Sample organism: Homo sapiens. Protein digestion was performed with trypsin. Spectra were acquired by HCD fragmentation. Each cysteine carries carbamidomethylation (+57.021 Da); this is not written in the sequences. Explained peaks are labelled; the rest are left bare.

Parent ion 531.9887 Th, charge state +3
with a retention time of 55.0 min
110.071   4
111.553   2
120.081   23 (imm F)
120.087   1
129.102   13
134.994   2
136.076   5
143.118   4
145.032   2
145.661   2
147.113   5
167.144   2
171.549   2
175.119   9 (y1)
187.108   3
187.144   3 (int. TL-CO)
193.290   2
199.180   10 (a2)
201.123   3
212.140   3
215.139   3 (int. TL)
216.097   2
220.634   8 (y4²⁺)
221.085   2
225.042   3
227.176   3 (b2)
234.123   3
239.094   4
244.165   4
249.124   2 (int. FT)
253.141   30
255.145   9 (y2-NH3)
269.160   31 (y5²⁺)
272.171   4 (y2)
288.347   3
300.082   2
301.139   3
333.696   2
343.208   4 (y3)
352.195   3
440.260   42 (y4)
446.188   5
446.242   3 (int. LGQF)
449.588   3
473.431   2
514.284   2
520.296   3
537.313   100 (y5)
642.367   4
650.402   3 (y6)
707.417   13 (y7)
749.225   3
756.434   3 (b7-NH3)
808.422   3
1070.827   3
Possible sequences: {"LLGQFTLIGIPPAPR via the M+1 peak": "90%"}
Modified residues: none
Cleavages seen: 8 of 14
Protein: Stress-70 protein, mitochondrial (HSPA9, P38646)
Protein's organism: Homo sapiens
Order not shown by the fragments: G3-I8